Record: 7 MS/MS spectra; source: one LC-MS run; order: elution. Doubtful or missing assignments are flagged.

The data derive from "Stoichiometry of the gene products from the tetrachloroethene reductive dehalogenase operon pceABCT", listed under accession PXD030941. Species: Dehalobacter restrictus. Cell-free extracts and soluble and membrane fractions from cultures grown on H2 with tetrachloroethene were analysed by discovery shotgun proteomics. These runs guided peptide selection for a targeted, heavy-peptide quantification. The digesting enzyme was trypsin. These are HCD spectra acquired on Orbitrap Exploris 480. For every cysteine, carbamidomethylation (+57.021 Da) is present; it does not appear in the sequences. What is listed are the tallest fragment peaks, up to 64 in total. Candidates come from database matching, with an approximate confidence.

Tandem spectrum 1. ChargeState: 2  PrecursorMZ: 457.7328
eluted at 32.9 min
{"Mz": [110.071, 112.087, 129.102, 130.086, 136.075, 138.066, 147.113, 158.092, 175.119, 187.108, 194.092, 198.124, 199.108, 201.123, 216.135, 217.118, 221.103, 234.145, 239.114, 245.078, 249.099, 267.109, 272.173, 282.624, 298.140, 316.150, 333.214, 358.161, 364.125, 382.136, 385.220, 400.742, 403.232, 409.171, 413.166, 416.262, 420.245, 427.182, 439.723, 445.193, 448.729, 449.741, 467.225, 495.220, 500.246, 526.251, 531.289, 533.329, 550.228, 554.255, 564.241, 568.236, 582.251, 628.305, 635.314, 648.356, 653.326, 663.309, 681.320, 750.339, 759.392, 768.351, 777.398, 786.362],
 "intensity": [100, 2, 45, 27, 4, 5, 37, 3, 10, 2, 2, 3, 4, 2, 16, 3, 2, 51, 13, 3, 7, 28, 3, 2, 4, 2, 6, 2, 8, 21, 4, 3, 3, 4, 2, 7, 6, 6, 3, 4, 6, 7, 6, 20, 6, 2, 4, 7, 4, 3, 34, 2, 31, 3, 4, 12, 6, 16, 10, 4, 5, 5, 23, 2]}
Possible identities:
- HEDLSVSK [secure]
Theoretical neutral mass: 913.4505 Da | Matched intensity: 85% | Cleavage: one end was not made by the enzyme
What each peak is: immonium H at 110.07; y2 at 234.15; y1-H2O at 129.10; y1 at 147.11; b5-H2O at 564.24; b5 at 582.25; b2 at 267.11; y1-NH3 at 130.09; y7 at 777.40; b3 at 382.14; b4 at 495.22; b6-H2O at 663.31; y2-H2O at 216.14; a2 at 239.11; y6 at 648.36; b6 at 681.32; b3-H2O at 364.13; b2-H2O at 249.10; y5 at 533.33; a6 at 653.33; y3 at 333.21; a4 at 467.23; prec-H2O++ at 448.73; y4 at 420.25; y7-H2O at 759.39; b7 at 768.35; b7-H2O at 750.34; int(DLS-H2O) at 298.14; int(EDLS) at 445.19; a5 at 554.26; int(ED) at 245.08; y2-NH3 at 217.12; int(EDL) at 358.16; b5-H2O++ at 282.62; int(DLS) at 316.15; int(SV) at 187.11; int(LS) at 201.12

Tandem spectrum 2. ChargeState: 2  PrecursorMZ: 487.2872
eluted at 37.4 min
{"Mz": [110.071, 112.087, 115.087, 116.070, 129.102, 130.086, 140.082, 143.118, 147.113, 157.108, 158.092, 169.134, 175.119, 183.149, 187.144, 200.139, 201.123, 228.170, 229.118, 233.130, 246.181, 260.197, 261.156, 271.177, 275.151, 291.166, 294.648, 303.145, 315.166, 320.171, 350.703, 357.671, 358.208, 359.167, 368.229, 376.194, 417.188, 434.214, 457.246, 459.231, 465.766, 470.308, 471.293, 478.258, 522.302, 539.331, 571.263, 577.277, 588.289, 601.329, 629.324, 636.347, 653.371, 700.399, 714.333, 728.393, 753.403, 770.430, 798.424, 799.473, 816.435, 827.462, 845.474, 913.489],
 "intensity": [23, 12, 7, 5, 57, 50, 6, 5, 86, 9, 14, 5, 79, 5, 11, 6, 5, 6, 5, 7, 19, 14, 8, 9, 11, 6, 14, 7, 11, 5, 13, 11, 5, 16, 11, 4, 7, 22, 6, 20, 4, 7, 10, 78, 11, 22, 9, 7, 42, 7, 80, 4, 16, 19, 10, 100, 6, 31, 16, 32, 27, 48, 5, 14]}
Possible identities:
- TLREEVVK [uncertain]
What each peak is: b6 at 728.39; y1 at 147.11; b5 at 629.32; y1-H2O at 129.10; y1-NH3 at 130.09; b7 at 827.46; y2 at 246.18; a6 at 700.40; immonium R-NH3 at 112.09; b5++ at 315.17; a2 at 187.14; a5 at 601.33; y2-H2O at 228.17

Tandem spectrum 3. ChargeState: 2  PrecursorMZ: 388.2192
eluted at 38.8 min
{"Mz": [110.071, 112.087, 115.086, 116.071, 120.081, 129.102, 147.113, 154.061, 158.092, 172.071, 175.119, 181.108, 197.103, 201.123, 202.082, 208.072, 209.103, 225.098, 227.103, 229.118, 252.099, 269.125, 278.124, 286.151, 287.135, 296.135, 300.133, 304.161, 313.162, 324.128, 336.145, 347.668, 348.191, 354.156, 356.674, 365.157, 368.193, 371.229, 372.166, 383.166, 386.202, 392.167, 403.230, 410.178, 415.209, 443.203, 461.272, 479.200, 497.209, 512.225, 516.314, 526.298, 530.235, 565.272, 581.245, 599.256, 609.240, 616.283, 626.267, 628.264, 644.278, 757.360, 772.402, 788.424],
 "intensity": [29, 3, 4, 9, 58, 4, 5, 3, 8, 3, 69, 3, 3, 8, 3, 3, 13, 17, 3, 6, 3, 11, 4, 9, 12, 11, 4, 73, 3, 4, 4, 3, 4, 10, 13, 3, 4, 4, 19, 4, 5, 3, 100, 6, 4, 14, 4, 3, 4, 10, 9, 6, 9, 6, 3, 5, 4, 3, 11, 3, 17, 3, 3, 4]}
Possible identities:
- NSLLSNK [outside chance]
What each peak is: y1 at 147.11; y4 at 461.27; y1-H2O at 129.10; y3 at 348.19; b2 at 202.08

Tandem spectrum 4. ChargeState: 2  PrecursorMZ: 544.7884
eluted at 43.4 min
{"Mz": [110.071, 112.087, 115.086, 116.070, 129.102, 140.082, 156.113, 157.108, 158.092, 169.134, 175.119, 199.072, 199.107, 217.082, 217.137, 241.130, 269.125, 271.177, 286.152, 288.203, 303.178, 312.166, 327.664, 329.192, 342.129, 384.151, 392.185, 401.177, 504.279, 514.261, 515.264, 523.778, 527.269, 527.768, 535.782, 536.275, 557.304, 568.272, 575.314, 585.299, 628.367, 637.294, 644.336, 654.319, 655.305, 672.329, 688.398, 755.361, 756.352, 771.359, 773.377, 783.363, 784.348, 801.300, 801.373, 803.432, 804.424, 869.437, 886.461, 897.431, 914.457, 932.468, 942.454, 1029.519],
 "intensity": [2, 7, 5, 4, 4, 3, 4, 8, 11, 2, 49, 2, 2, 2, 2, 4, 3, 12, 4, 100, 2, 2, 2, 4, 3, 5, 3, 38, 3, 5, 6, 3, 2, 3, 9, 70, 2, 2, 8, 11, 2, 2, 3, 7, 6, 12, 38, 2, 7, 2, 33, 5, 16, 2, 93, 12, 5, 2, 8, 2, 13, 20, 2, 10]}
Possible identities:
- REDLASEIR [secure]
Theoretical neutral mass: 1087.5622 Da | Matched intensity: 87% | Cleavage: one end was not made by the enzyme
What each peak is: y2 at 288.20; b7 at 801.37; prec-NH3++ at 536.28; y1 at 175.12; b3 at 401.18; y6 at 688.40; a7 at 773.38; y8 at 932.47; b7-NH3 at 784.35; b8 at 914.46; b6 at 672.33; y2-NH3 at 271.18; y7 at 803.43; b5 at 585.30; y1-NH3 at 158.09; prec-H2O++ at 535.78; y1-H2O at 157.11; y5 at 575.31; a8 at 886.46; b6-H2O at 654.32; immonium R-NH3 at 112.09; b6-NH3 at 655.31; b4 at 514.26; b3-NH3 at 384.15; b7-H2O at 783.36; b2 at 286.15; a6 at 644.34; y4 at 504.28; b7-H2O++ at 392.19; b2-NH3 at 269.13; b5-NH3 at 568.27; y5-H2O at 557.30; b8-NH3 at 897.43; int(SE) at 217.08; int(SE-H2O) at 199.07; b6-H2O++ at 327.66

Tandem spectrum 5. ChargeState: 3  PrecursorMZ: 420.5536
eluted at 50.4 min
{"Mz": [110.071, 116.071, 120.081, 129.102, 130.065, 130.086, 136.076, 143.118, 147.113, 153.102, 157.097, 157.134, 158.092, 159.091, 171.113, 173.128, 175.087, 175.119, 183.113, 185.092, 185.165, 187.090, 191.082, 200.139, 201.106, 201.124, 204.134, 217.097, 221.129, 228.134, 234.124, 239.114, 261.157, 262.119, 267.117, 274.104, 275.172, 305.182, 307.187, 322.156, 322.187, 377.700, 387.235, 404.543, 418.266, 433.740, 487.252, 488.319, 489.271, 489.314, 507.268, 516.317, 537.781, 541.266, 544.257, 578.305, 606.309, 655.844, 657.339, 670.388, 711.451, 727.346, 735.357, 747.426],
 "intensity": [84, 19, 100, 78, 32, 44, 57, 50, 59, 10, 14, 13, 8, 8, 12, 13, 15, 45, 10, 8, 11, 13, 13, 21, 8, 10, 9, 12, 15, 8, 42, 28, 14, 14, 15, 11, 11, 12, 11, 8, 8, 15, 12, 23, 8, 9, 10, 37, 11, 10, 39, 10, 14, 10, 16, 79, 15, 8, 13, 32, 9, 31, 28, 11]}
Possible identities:
- PMFHTEVIGTK [uncertain]
What each peak is: immonium F at 120.08; immonium H at 110.07; y1-H2O at 129.10; y1 at 147.11; y1-NH3 at 130.09; y9-H2O++ at 507.27; y2-NH3++ at 116.07; y3 at 305.18; y7 at 747.43; y4-NH3++ at 201.12; y8-H2O++ at 433.74; y4 at 418.27; a2 at 201.11

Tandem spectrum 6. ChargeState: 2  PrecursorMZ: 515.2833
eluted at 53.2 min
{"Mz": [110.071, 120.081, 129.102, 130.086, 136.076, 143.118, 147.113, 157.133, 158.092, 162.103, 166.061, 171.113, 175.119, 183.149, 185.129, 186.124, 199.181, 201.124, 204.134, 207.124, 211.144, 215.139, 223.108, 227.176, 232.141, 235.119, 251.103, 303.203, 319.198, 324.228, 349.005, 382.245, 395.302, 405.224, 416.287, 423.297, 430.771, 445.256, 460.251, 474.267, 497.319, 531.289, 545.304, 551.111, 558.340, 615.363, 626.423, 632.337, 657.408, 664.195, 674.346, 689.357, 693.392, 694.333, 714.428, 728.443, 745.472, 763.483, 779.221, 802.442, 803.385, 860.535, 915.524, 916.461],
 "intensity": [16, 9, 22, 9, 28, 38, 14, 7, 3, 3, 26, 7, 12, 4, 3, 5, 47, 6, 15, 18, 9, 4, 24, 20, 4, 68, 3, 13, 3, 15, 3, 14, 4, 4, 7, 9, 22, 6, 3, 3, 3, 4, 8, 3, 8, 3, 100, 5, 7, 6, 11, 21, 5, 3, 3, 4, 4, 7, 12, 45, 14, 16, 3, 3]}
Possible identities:
- LLEEALEGR [probable]
Theoretical neutral mass: 1028.5502 Da | Matched intensity: 15% | Cleavage: one end was not made by the enzyme
What each peak is: a2 at 199.18; b2 at 227.18; y7 at 803.39; y1 at 175.12; y6 at 674.35; y5 at 545.30; y2 at 232.14; y4 at 474.27; y1-NH3 at 158.09

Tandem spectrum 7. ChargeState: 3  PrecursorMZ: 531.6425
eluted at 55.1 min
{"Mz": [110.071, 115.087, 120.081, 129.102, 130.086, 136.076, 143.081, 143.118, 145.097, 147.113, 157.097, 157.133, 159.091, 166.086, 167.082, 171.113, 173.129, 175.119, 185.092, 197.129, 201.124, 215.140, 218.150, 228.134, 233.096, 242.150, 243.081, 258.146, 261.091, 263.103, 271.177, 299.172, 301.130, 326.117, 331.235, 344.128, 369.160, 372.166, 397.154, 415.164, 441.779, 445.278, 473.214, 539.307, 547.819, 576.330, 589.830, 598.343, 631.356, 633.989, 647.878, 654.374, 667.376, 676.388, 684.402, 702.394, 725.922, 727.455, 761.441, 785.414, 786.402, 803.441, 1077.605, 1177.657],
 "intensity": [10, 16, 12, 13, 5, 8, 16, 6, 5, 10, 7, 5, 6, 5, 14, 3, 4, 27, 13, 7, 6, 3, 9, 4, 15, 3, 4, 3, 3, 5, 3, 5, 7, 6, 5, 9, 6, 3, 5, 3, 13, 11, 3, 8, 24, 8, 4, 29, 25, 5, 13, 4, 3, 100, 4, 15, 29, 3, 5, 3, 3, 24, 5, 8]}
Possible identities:
- AAVGVTPDRPILIDR [secure]
Theoretical neutral mass: 1591.9046 Da | Matched intensity: 54% | Cleavage: one end was not made by the enzyme
What each peak is: y12++ at 676.39; y13++ at 725.92; y10++ at 598.34; y1 at 175.12; y9++ at 547.82; a2 at 115.09; b2 at 143.08; y7++ at 441.78; y11++ at 647.88; int(VG-CO) at 129.10; b11++ at 539.31; int(VG) at 157.10; int(VT) at 201.12; int(AV-CO) at 143.12; b4 at 299.17; y14++ at 761.44; b11 at 1077.61; int(AVG) at 228.13; y10-NH3++ at 589.83; int(VT-CO) at 173.13; int(GVT) at 258.15; a4 at 271.18; int(AV) at 171.11; b3 at 242.15